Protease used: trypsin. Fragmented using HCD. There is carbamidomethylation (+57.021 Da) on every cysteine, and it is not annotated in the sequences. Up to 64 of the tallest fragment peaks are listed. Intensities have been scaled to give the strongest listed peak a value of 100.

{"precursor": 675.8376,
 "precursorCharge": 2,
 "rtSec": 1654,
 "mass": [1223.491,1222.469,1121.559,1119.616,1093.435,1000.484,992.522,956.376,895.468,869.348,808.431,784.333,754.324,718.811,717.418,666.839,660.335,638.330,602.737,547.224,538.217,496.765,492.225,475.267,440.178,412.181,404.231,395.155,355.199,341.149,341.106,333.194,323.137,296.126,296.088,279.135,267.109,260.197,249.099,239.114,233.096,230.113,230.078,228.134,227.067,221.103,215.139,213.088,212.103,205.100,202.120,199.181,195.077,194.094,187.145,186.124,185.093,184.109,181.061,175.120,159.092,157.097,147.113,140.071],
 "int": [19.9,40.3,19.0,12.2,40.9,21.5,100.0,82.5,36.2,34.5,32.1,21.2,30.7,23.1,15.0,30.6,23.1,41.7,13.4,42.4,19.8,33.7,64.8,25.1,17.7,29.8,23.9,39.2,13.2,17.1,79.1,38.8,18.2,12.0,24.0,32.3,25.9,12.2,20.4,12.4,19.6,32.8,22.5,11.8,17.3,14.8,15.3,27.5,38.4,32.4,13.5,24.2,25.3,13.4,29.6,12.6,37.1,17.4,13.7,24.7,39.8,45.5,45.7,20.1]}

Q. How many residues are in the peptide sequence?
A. The peptide has 12 residues.

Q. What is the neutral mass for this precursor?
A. 1349.661 Da, which is the difference m/z − 1.00728 multiplied by 2.

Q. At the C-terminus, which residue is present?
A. K, lysine.

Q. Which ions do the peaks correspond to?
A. 147.113 [y1 +K], 333.194 [y2 +W], 404.231 [y3 +A], 475.267 [y4 +A], 638.330 [y5 +Y], 808.431 [y7 +GI], 895.468 [y8 +S], 992.522 [y9 +P], 496.765 [y9++], 1121.559 [y10 +E], 230.113 [b2 +QT], 212.103 [b2-H2O], 213.088 [b2-NH3], 341.149 [b3-H2O], 1000.484 [b10-H2O], 202.120 [a2], 666.839 [precursor-H2O++], 355.199 [internal PSGI], 492.225 [internal YAAW], 159.092 [imm. W]

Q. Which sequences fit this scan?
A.
* QTEPSGIYAAWK | confident, 99%

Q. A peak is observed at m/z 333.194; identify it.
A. The identity of the m/z 333.194 peak is y2: the last 2 residues (WK), charge 1+.

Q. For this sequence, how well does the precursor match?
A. Expected m/z 675.8381; deviation -0.7 ppm.

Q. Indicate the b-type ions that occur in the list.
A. b2.

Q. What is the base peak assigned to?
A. The annotation at m/z 992.522 is y9, which stands for the last 9 residues (PSGIYAAWK), charge 1+.